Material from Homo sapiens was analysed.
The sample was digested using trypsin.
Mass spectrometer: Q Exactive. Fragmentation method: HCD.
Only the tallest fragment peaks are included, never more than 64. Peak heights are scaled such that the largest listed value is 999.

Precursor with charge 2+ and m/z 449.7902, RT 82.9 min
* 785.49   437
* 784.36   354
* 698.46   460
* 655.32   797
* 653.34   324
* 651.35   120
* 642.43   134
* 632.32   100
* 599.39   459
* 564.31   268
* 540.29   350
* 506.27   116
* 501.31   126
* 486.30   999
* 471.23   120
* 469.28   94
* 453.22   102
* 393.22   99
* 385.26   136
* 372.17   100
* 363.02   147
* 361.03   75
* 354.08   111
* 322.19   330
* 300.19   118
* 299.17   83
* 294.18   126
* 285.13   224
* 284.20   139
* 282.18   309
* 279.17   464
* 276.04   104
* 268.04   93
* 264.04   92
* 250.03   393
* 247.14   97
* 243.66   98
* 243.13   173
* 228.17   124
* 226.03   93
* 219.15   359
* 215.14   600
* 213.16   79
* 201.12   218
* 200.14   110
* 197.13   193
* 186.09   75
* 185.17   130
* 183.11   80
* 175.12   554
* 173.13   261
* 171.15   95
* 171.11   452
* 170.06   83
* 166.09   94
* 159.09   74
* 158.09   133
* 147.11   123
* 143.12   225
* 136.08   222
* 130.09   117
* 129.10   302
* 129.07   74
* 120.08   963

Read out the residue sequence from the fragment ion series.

The precursor ion (m/z 449.7902, charge 2+) has a neutral mass of 897.566 Da.

The y ladder begins at 19.018 (water plus a proton) and is read from the C-terminus:
y1 175.12: +156.10 = R
y(n) 486.30: +311.18 = a gap, left open
y(n) 599.39: +113.09 = L/I
y(n) 698.46: +99.07 = V
y(n) 785.49: +87.03 = S
Beyond the last y ion, up to the whole peptide (MH+): 113.08 = L/I

With a proton (1.007) as the starting point, the b ladder from the N-terminus reads:
b2 201.12: +200.11 = maybe L/I + S, or T + V; order not shown
b3 300.19: +99.07 = V

So far the sequence reads LSVL<311.18>R, with masses in place of the unread parts. I and L are not distinguished.

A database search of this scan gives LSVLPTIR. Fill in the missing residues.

311.18 Da is PTI, whose residues add up to 311.185.
Total: 897.565 Da calculated, 897.566 Da from the precursor.

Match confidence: 99%
Assigned peaks:
  486.30 y4
  175.12 y1
  698.46 y6
  599.39 y5
  785.49 y7
  282.18 b3-H2O
  173.13 a2
  201.12 b2
  158.09 y1-NH3
  300.19 b3
  243.66 y4++
  469.28 y4-NH3
  183.11 b2-H2O